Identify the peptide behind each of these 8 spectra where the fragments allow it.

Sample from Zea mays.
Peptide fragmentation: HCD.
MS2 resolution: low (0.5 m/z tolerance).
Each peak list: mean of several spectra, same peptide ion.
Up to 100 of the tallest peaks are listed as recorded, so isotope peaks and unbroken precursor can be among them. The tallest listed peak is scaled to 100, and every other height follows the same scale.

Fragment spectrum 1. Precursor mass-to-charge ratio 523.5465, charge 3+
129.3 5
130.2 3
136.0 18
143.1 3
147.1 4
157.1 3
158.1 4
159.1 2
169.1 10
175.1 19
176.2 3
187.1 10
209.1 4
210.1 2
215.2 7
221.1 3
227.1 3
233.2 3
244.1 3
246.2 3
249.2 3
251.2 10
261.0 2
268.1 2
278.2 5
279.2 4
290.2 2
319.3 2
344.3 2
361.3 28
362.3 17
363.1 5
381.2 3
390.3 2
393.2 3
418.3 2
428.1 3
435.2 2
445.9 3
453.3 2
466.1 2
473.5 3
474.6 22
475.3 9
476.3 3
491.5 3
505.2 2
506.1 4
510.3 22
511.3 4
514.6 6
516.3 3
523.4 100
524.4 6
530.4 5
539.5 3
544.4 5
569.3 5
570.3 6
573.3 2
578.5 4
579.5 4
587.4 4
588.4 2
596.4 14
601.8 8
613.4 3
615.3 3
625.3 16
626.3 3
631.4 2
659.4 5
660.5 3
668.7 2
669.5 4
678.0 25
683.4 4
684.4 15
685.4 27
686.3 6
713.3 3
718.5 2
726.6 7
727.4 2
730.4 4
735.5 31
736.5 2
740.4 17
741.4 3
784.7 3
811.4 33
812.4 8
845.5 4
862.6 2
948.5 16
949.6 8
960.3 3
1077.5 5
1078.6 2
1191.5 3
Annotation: [(175.1, "y1 +R"), (290.2, "y2 +D"), (453.3, "y3 +Y"), (227.1, "y3++"), (510.3, "y4 +G"), (625.3, "y5 +D"), (740.4, "y6 +D"), (811.4, "y7 +A"), (948.5, "y8 +H"), (474.6, "y8++"), (1077.5, "y9 +E"), (539.5, "y9++"), (1191.5, "y10 +N"), (596.4, "y10++"), (678.0, "y11++ +Y"), (735.5, "y12++ +D"), (215.2, "b2 +VD"), (631.4, "b11-H2O++"), (187.1, "a2"), (136.0, "immonium Y"), (511.3, "y4 M+1"), (626.3, "y5 M+1"), (741.4, "y6 M+1"), (949.6, "y8 M+1"), (1078.6, "y9 M+1")]
Match: VDYNEHADDGYDR
Estimated confidence: very high, 99%
Competing matches: none found

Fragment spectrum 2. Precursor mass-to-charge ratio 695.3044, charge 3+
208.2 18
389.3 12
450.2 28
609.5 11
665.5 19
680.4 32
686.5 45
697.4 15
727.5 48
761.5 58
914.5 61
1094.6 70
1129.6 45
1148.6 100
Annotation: [(727.5, "y6"), (450.2, "b7++"), (1129.6, "b9 +ET")]
Match: SFYKEEDETMPVNM[+15.9949]YGK
Estimated confidence: low, 40%
Competing matches: SFYKEEDETM[+15.9949]PVNMYGK (very low, 15%)
Localization is not certain.

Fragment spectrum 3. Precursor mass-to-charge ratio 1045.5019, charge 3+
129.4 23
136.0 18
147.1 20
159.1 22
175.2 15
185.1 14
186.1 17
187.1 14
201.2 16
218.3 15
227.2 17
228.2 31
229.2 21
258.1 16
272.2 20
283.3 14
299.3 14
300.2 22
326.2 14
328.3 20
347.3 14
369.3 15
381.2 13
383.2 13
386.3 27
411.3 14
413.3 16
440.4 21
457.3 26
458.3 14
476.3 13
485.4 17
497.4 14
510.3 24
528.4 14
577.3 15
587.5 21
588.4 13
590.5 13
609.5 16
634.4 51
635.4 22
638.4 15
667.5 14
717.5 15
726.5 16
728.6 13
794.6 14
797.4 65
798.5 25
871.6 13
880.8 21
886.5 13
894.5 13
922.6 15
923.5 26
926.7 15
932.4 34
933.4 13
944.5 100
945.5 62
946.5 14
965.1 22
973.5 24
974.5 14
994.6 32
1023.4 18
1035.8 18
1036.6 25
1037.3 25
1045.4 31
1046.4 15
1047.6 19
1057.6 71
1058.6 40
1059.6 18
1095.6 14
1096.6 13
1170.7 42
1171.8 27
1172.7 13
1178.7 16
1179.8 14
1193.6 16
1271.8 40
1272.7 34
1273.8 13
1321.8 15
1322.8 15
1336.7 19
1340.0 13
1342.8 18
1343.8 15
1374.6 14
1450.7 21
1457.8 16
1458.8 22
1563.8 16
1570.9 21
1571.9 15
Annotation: [(147.1, "y1 +K"), (218.3, "y2 +A"), (347.3, "y3 +E"), (476.3, "y4 +E"), (577.3, "y5 +T"), (634.4, "y6 +G"), (797.4, "y7 +Y"), (944.5, "y8 +F"), (1057.6, "y9 +I"), (1170.7, "y10 +L"), (1271.8, "y11 +T"), (1342.8, "y12 +A"), (1457.8, "y13 +N[+0.9840]"), (1340.0, "y26++"), (159.1, "b2 +SA"), (272.2, "b3 +L"), (386.3, "b4 +N"), (457.3, "b5 +A"), (528.4, "b6 +A"), (1193.6, "b13"), (1450.7, "b15 +QE"), (1563.8, "b16 +L"), (932.4, "b20++"), (201.2, "y2-NH3"), (369.3, "b4-NH3"), (510.3, "b6-H2O"), (923.5, "b20-H2O++"), (136.0, "immonium Y"), (635.4, "y6 M+1"), (945.5, "y8 M+1"), (1058.6, "y9 M+1"), (1171.8, "y10 M+1"), (1272.7, "y11 M+1"), (1343.8, "y12 M+1")]
Match: SALNAADDGHAGLQELGGN[+0.9840]ATLIFYGTEEAK
Estimated confidence: moderate, 75%
Competing matches: SALNAADDGHAGLQ[+0.9840]ELGGNATLIFYGTEEAK (very low, 20%)
Localization is not certain.

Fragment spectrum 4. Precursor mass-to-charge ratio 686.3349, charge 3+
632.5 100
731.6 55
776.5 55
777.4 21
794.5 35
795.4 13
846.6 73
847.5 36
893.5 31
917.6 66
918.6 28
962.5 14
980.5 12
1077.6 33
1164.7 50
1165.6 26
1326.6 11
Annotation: [(632.5, "y6"), (731.6, "y7 +V"), (846.6, "y8 +D"), (917.6, "y9 +A"), (1077.6, "y10 +C[+57.0215]"), (1164.7, "y11 +S"), (794.5, "b8"), (893.5, "b9 +V"), (980.5, "b10 +S"), (1326.6, "b13 +C[+57.0215]AD"), (776.5, "b8-H2O"), (962.5, "b10-H2O"), (777.4, "b8-H2O M+1"), (795.4, "b8 M+1"), (847.5, "y8 M+1"), (918.6, "y9 M+1"), (1165.6, "y11 M+1")]
Match: VHAAC[+57.0215]GPTVSC[+57.0215]ADVTALATR
Estimated confidence: high, 90%
Competing matches: none found

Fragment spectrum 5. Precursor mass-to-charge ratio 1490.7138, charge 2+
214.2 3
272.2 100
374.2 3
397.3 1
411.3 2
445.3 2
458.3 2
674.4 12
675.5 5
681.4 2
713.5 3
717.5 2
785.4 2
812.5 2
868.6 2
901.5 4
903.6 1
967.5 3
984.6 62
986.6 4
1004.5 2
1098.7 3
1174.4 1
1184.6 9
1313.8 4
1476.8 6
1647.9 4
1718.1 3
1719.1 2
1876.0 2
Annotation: [(272.2, "y2 +PR"), (674.4, "y6"), (984.6, "y9 +PNV"), (1184.6, "y11 +SI"), (1313.8, "y12 +E"), (1476.8, "y13 +Y"), (1718.1, "y16 +AGL"), (1876.0, "y18 +SA"), (374.2, "b4"), (717.5, "b7 +VED"), (901.5, "b9 +LA"), (967.5, "y9-NH3"), (812.5, "b8-H2O"), (445.3, "a5"), (675.5, "y6 M+1"), (1719.1, "y16 M+1")]
Match: STANVEDLAGM[+15.9949]SAAGLYESIPNVSLSDPR
Estimated confidence: high, 90%
Competing matches: none found

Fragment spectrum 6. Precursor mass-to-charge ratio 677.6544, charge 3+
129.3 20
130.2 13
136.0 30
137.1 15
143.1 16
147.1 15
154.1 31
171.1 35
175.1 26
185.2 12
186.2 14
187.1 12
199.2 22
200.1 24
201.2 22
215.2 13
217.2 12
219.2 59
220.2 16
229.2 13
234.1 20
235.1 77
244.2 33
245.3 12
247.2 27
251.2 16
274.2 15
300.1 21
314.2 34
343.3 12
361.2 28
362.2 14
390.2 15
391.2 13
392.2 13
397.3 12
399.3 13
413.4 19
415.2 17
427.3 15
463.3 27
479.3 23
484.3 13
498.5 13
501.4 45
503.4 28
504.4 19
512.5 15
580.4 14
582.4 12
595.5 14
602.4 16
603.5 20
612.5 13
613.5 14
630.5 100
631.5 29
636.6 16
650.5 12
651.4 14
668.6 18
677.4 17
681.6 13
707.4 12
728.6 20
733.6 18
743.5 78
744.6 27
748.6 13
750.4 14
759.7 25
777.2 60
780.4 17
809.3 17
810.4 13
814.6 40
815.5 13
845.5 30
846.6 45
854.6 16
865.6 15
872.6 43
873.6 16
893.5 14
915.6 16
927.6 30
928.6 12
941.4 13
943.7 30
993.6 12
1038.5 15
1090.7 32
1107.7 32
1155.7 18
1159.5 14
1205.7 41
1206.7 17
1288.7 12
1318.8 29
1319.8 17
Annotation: [(175.1, "y1 +R"), (274.2, "y2 +V"), (501.4, "y4 +NI"), (630.5, "y5 +E"), (743.5, "y6 +L"), (872.6, "y7 +E"), (943.7, "y8 +A"), (1090.7, "y9 +F"), (1205.7, "y10 +D"), (603.5, "y10++"), (1318.8, "y11 +L"), (728.6, "y12++ +H"), (777.2, "y13++ +P"), (235.1, "b2 +SM[+15.9949]"), (479.3, "b4 +ED"), (941.4, "b8"), (1159.5, "b10 +FA"), (580.4, "b10++"), (1288.7, "b11 +E"), (613.5, "y5-NH3"), (854.6, "y7-H2O"), (217.2, "b2-H2O"), (631.5, "y5 M+1"), (744.6, "y6 M+1"), (873.6, "y7 M+1"), (1206.7, "y10 M+1"), (1319.8, "y11 M+1")]
Match: SM[+15.9949]EDPHLDFAELENIVR
Estimated confidence: very high, 99%
Competing matches: none found

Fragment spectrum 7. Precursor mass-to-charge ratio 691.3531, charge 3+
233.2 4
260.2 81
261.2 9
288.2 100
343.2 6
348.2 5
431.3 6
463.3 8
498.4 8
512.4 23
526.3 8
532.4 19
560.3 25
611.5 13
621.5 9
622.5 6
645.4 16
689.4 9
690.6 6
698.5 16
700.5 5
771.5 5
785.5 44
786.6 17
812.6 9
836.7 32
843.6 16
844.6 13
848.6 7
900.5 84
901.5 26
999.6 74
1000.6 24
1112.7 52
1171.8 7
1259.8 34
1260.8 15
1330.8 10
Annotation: [(512.4, "y4"), (611.5, "y5 +V"), (698.5, "y6 +S"), (785.5, "y7 +S"), (900.5, "y8 +D"), (999.6, "y9 +V"), (1112.7, "y10 +L"), (1259.8, "y11 +F"), (1330.8, "y12 +A"), (836.7, "y15++ +PDE"), (288.2, "b2 +TW"), (498.4, "b4 +LP"), (621.5, "y11-H2O++"), (260.2, "a2"), (786.6, "y7 M+1"), (901.5, "y8 M+1"), (1000.6, "y9 M+1"), (1260.8, "y11 M+1")]
Match: TWLPDEAFLVDSSVTVHR
Estimated confidence: very high, 99%
Competing matches: none found

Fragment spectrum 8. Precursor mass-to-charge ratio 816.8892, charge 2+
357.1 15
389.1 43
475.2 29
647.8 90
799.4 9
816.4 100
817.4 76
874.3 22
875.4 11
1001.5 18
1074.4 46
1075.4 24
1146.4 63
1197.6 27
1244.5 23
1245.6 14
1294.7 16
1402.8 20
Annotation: [(475.2, "y4"), (874.3, "y8"), (1074.4, "y10 +EA"), (1244.5, "y12 +VA"), (1402.8, "y14 +SA"), (389.1, "b4"), (875.4, "y8 M+1"), (1075.4, "y10 M+1"), (1245.6, "y12 M+1")]
Match: TESAVAEANDAVQEAK
Estimated confidence: high, 90%
Competing matches: none found